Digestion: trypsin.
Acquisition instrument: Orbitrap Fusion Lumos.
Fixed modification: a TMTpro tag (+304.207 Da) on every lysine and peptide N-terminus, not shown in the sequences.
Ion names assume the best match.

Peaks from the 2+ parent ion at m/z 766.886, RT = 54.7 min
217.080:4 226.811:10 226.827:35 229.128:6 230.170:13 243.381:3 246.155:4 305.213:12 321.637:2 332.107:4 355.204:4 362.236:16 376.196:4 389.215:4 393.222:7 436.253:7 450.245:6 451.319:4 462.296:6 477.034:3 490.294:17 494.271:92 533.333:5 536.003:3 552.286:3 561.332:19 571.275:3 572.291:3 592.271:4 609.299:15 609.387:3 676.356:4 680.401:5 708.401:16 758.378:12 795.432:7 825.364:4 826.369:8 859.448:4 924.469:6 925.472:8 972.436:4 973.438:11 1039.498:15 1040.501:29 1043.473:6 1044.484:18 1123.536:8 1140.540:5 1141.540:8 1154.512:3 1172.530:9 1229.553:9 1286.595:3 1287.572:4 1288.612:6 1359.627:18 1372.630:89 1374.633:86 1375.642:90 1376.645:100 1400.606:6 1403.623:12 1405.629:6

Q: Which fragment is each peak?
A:
y2 +AR 246.16
y3 +F 393.22
y4 +T 494.27
y5 +D 609.30
y7 +SE 825.36
y8 +F 972.44
y9 +A 1043.47
b1 +G 362.24
b2 +Q 490.29
b3 +A 561.33
b4 +F 708.40
b5 +S 795.43
b6 +E 924.47
b7 +D 1039.50
b8 +T 1140.54
y2-17 229.13
y3-17 376.20
y5-17 592.27
y10-17 1154.51
b8-17 1123.54
a2 462.30
a3 533.33
a4 680.40
precursor-17^2 758.38
internal SED 332.11
tag ion 305.21

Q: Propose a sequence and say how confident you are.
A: GQAFSEDTFAR (firm)